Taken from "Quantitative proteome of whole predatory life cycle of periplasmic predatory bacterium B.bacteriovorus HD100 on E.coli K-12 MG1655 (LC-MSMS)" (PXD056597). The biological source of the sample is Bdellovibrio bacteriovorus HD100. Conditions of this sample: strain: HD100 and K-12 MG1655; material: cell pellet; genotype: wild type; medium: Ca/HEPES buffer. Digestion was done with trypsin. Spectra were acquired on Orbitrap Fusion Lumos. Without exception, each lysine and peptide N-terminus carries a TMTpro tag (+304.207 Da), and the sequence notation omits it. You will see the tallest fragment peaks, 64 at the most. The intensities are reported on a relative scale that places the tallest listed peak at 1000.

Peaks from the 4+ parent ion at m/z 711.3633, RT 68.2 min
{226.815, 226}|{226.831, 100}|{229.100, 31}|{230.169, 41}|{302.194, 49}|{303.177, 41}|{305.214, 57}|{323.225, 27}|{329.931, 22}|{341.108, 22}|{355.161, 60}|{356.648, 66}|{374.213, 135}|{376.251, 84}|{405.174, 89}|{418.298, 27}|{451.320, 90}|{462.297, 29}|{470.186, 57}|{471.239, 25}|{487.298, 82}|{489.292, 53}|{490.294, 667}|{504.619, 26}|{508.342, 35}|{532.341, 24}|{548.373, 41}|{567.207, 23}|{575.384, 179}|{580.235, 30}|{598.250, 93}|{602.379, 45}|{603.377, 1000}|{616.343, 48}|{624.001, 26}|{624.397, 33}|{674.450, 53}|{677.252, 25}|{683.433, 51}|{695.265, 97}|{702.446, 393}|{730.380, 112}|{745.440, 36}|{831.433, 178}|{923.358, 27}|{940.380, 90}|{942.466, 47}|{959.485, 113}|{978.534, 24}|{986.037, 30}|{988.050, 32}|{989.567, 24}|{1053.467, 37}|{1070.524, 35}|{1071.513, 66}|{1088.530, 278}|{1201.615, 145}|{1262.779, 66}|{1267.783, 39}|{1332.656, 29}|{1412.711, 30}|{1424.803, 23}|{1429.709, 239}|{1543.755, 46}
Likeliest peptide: ANLVPAGEDQNPMIEQTNEIAQR (99%)
Modifications: only the fixed ones
Molecular formula: C113[13C]7H197N33[15N]2O42S
Mass error: -0.4 ppm
Intensity explained: 71%
Bond coverage: 16 of 22
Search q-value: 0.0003
Protein: Tryptophan--tRNA ligase (trpS, Q6MQG1)
Protein positions: 143-165
Protein's organism: Bdellovibrio bacteriovorus
Order taken from the database: P5-Q10, Q22-R23
Explained peaks:
* 303.177 = y(2)
* 374.213 = y(3)
* 487.298 = y(4)
* 616.343 = y(5)
* 730.380 = y(6)
* 831.433 = y(7)
* 959.485 = y(8)
* 1088.530 = y(9)
* 1201.615 = y(10)
* 1332.656 = y(11)
* 1429.709 = y(12)
* 1543.755 = y(13)
* 376.251 = b(1)
* 490.294 = b(2)
* 603.377 = b(3)
* 702.446 = b(4)
* 942.466 = y(8)-NH3
* 471.239 = y(8)-H2O 2+
* 1070.524 = y(9)-H2O
* 1071.513 = y(9)-NH3
* 462.297 = a(2)
* 575.384 = a(3)
* 674.450 = a(4)
* 229.100 = int(PM)
* 355.161 = int(PAGE)
* 470.186 = int(PAGED)
* 598.250 = int(PAGEDQ)
* 305.214 = intact tag